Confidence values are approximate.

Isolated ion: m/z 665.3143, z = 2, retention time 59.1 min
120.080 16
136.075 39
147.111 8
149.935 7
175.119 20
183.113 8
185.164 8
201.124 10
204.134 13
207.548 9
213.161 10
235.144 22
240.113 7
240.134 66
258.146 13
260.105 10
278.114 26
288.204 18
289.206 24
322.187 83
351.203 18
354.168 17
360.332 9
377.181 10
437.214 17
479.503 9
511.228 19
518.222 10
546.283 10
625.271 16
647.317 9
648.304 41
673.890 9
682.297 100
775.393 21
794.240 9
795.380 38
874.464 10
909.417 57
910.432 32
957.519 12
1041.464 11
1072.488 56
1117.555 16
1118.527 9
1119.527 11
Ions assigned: 147.111 (y1 +K); 204.134 (y2 +G); 351.203 (y3 +F); 511.228 (y4 +C[Carbamidomethyl]); 625.271 (y5 +N); 682.297 (y6 +G); 795.380 (y7 +I); 909.417 (y8 +N); 1072.488 (y9 +Y); 258.146 (b3 +GTV); 240.134 (b3-H2O); 518.222 (b5-NH3); 183.113 (internal TV-H2O); 201.124 (internal TV); 278.114 (internal YN); 377.181 (internal VYN); 120.080 (imm F); 136.075 (imm Y)
ID: GTVYNIGNC[Carbamidomethyl]FGK [very high]
Monoisotopic mass: 1328.6183 Da
Mass error: -3.2 ppm
Backbone bonds with an ion: 9 of 11
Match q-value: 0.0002
Protein match: Retinoid isomerohydrolase (RPE65, Q16518)
Organism: Homo sapiens

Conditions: Source organism: Homo sapiens. Sample conditions: material: retinal pigment epithelium, organelle-enriched fraction; clinical group: early AMD (Minnesota Grading System stage 2). Digest: trypsin. Spectra were acquired on Orbitrap Fusion Lumos.